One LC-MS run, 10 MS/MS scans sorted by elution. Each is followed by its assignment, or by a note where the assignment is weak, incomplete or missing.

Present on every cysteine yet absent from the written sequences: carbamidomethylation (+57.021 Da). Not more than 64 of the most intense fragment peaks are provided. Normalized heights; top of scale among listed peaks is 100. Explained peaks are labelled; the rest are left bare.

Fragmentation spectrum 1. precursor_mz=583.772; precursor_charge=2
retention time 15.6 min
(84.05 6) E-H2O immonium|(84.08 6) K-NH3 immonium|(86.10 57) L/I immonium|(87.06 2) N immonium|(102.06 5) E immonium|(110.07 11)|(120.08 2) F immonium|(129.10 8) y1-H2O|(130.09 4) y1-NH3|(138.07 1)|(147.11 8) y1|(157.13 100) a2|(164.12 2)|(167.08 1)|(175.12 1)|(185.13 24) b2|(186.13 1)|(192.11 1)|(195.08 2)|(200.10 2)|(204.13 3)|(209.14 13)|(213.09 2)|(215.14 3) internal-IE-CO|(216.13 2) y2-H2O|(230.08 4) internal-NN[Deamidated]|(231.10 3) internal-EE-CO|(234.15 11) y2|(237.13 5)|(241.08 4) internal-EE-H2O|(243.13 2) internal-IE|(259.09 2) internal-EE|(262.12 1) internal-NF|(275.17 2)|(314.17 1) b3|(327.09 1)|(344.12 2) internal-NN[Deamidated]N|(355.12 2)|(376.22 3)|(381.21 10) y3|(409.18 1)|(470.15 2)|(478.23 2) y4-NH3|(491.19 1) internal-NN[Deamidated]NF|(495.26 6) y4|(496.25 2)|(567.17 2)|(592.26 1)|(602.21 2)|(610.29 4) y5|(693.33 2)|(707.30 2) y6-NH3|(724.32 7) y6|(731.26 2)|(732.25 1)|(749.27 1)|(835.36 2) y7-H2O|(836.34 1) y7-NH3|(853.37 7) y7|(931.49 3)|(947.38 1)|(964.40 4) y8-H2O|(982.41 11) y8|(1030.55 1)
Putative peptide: AIEENN[Deamidated]NFSK
Match confidence: very likely, 95%
Not ruled out: none
Calculated mass: 1165.5251 Da
Explained intensity: 80%
Backbone bonds with an ion: 8 of 9

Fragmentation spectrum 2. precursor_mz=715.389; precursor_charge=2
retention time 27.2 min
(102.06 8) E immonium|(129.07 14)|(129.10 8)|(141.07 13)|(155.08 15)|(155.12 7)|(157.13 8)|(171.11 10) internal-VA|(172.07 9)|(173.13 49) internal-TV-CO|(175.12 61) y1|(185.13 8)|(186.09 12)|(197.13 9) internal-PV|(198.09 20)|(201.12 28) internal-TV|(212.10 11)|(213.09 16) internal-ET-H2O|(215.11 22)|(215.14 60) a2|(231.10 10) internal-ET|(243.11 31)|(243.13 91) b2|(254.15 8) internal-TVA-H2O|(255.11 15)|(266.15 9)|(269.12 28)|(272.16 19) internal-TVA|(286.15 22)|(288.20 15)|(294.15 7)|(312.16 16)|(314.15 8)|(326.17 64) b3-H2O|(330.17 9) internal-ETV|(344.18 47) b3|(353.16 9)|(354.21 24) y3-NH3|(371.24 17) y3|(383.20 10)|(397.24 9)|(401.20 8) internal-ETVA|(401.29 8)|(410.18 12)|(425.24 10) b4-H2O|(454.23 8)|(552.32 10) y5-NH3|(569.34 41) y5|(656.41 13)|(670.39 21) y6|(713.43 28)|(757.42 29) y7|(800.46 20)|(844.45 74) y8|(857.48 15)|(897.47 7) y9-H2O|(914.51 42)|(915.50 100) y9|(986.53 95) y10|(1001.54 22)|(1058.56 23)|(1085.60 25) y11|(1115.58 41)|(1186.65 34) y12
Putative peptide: IETVAASSTPTPVR as its M+1 isotope
Match confidence: near certain, 99%
Not ruled out: none
Calculated mass: 1427.7620 Da
Explained intensity: 64%
Backbone bonds with an ion: 10 of 13
Taxon: Felis catus

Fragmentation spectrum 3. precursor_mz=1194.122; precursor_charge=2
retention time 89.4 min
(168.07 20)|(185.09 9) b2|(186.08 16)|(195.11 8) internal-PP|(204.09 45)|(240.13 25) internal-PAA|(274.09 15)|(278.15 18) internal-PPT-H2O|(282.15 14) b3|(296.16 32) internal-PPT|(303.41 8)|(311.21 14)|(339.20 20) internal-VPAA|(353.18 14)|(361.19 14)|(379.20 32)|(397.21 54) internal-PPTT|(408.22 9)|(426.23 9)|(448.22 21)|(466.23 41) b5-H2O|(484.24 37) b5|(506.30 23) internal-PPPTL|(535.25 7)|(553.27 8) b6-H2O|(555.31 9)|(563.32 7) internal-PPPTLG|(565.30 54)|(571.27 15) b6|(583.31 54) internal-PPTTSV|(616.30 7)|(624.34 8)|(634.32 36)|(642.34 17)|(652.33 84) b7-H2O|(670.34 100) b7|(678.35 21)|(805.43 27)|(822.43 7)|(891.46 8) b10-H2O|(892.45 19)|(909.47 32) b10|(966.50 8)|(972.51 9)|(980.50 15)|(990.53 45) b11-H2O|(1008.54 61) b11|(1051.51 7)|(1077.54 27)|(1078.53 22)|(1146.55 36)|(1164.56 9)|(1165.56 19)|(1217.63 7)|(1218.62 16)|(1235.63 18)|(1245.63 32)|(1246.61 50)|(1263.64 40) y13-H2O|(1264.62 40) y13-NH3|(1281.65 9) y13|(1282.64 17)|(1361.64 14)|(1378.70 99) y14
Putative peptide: SPPTTSVPAAVPPPTLGNQSGQSVP as its M+1 isotope
Match confidence: very likely, 90%
Not ruled out: none
Calculated mass: 2385.2176 Da
Explained intensity: 55%
Backbone bonds with an ion: 8 of 24
Taxon: Felis catus

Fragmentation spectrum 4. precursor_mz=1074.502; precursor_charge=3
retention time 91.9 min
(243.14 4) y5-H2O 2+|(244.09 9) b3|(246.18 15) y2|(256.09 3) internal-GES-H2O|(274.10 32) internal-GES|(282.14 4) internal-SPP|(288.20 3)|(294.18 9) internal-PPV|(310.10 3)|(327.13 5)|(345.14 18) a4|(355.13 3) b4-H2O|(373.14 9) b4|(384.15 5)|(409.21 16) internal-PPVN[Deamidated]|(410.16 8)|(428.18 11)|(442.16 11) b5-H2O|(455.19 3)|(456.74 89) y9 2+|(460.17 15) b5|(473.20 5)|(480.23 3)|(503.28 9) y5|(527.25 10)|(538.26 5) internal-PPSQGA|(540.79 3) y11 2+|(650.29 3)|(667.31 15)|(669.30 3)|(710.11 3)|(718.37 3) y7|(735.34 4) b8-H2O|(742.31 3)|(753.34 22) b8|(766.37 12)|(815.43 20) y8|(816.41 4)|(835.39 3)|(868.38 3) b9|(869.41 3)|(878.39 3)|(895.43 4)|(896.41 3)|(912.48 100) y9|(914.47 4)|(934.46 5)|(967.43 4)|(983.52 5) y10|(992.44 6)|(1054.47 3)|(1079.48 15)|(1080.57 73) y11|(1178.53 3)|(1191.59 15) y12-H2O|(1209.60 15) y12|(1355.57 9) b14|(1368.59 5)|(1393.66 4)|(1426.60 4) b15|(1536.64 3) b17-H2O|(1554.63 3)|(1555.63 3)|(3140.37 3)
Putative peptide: GEGESPPVN[Deamidated]GTEEAAGATGDAIEPAPPSQGAEVK as its M+1 isotope
Match confidence: very likely, 90%
Not ruled out: none
Calculated mass: 3219.4691 Da
Explained intensity: 75%
Backbone bonds with an ion: 15 of 33
Taxon: Felis catus

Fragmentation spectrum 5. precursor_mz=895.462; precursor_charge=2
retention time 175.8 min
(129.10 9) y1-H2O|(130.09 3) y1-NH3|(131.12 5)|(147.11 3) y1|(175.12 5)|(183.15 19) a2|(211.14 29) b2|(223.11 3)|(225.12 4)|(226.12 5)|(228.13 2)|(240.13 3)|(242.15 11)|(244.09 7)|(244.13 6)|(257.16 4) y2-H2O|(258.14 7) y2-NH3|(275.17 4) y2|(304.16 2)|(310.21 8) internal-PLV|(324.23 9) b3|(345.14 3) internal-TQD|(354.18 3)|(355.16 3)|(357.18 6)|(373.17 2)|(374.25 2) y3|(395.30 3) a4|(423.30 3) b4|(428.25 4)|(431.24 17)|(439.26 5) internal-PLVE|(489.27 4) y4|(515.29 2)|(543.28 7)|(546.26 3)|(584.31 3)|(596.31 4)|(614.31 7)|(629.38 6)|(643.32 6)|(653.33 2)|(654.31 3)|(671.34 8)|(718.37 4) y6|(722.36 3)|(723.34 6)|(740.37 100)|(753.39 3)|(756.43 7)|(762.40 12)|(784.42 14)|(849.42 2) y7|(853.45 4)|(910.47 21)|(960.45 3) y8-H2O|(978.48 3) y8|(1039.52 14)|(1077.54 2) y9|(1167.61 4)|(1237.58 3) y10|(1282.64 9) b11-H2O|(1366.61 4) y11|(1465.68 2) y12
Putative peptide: LPLVECVQ[Deamidated]MTQDVQK as its M+1 isotope
Match confidence: very likely, 90%
Not ruled out: none
Calculated mass: 1787.8798 Da
Explained intensity: 31%
Backbone bonds with an ion: 12 of 14
Taxon: Felis catus

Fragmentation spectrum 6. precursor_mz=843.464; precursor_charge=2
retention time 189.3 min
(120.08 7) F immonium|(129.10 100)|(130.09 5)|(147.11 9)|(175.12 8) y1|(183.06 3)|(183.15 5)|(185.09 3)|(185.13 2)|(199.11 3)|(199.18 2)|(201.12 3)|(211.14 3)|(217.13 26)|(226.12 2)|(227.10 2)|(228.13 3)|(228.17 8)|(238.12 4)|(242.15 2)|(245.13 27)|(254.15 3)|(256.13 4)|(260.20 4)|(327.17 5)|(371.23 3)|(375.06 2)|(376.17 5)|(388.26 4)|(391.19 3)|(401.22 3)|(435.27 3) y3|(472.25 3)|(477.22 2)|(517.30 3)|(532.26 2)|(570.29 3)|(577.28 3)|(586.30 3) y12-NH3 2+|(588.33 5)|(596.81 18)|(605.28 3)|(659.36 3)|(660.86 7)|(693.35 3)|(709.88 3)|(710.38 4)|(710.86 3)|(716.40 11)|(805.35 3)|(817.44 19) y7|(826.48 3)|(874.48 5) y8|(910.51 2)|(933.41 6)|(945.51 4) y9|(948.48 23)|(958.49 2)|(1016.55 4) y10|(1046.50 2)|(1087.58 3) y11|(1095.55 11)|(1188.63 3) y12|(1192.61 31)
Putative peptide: AVPSAATAAAGPVADLFR as its M+1 isotope
Match confidence: very likely, 85%
Not ruled out: another sequence or form (long shot, 15%)
Calculated mass: 1683.8944 Da
Explained intensity: 13%
Backbone bonds with an ion: 8 of 17
Taxon: Felis catus

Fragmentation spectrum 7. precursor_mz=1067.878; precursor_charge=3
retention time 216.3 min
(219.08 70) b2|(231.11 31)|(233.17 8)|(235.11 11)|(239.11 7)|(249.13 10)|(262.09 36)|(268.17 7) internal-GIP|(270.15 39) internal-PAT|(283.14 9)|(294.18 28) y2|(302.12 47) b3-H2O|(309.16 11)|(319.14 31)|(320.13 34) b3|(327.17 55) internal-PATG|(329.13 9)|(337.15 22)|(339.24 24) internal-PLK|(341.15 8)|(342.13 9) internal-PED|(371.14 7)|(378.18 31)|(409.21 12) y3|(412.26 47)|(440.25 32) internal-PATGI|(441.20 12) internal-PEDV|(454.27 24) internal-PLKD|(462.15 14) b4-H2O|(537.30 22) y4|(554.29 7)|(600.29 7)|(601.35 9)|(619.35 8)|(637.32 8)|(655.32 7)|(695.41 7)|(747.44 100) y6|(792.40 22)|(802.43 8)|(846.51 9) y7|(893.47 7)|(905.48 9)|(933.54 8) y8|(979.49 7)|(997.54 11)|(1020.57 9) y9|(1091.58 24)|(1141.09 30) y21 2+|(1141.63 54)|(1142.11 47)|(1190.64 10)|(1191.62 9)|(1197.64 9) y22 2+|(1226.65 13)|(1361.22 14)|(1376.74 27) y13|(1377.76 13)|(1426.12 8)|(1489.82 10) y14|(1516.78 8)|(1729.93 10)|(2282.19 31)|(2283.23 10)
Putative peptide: SMTCPATGIPEDVLTHIGEVASSVPLKDFK as its M+2 isotope
Match confidence: very likely, 90%
Not ruled out: none
Calculated mass: 3198.5941 Da
Explained intensity: 49%
Backbone bonds with an ion: 13 of 29
Taxon: Felis catus

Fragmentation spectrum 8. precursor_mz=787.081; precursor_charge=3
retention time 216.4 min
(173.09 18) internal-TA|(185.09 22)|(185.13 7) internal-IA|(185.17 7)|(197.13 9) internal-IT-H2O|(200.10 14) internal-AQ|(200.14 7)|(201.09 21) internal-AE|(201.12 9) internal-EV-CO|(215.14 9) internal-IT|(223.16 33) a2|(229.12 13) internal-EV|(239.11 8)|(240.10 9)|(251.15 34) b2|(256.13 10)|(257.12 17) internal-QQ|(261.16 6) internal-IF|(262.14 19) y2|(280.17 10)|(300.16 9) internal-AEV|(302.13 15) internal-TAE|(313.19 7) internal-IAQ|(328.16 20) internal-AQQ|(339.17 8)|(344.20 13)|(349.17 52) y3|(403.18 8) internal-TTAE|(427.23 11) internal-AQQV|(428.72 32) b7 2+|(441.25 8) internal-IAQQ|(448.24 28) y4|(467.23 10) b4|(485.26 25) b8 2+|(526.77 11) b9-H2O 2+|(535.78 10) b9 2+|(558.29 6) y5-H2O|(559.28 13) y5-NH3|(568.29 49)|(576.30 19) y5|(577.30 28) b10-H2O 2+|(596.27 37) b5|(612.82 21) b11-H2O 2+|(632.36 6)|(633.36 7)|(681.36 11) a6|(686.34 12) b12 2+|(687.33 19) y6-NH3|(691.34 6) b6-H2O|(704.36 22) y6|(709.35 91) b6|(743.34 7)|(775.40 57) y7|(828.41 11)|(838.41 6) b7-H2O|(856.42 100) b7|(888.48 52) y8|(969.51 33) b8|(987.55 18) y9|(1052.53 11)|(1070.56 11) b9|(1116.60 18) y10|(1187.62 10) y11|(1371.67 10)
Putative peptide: HITDEIFLTTAEVIAQQVSDK as its M+1 isotope
Match confidence: near certain, 99%
Not ruled out: none
Calculated mass: 2357.2115 Da
Explained intensity: 84%
Backbone bonds with an ion: 17 of 20
Taxon: Felis catus

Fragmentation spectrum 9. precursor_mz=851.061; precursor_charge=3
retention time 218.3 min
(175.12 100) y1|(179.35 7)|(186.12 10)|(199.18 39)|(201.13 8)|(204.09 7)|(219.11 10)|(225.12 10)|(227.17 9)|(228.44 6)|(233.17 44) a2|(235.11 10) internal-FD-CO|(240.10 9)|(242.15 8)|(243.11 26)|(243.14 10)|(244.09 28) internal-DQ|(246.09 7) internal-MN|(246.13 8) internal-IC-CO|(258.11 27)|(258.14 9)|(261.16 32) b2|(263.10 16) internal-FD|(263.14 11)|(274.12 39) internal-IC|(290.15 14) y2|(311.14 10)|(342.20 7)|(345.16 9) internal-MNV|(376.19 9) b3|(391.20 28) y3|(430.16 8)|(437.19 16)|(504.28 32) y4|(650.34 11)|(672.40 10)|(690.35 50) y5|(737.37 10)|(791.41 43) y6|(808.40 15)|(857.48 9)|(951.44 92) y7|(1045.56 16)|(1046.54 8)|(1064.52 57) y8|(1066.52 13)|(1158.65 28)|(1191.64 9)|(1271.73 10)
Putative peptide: LFDQWYNSSMNVICTWLTDR as its M+2 isotope
Match confidence: likely, 75%
Not ruled out: LFDQWYN[Deamidated]SSMNVICTWLTDR as its M+1 isotope (long shot, 10%); LFDQWYNSSMN[Deamidated]VICTWLTDR as its M+1 isotope (long shot, 10%)
Taxon: Felis catus

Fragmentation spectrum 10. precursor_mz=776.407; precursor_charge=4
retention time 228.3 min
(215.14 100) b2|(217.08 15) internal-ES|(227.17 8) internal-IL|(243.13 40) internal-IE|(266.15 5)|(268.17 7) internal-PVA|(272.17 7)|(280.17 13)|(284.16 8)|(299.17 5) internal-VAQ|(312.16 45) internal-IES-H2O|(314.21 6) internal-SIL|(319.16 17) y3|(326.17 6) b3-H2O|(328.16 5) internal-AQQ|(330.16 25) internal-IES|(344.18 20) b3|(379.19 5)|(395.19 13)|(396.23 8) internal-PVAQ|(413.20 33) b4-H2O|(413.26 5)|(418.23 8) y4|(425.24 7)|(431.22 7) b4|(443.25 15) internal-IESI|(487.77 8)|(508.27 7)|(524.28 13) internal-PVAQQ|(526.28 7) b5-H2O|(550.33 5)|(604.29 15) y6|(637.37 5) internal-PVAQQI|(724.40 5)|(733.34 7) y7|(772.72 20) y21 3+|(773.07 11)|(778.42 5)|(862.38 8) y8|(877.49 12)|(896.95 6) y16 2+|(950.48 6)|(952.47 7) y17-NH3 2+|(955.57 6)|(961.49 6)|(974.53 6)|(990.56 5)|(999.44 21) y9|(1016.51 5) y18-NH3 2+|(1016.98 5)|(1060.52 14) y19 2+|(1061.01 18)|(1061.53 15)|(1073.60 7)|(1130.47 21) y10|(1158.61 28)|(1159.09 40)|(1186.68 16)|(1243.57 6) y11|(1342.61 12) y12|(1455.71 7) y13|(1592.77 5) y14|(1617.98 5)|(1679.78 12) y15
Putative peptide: TIESILEPVAQQISHLVIMHEEGEVDGK as its M+1 isotope
Match confidence: toss-up, 60%
Not ruled out: TIESILEPVAQQ[Deamidated]ISHLVIMHEEGEVDGK (long shot, 20%); TIESILEPVAQ[Deamidated]QISHLVIMHEEGEVDGK (long shot, 10%)
Taxon: Felis catus

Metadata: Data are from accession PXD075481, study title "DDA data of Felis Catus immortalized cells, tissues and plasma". The sample originates from Felis catus. Tissue homogenized in 8 M urea, reduced (TCEP), alkylated (iodoacetamide), trypsin digested, C18 cleaned; nanoLC DDA on Q Exactive HF, mostly 4 h gradients, three replicate runs per tissue. enzyme=trypsin. Peptides were fragmented with HCD and the spectra were recorded on Q Exactive HF.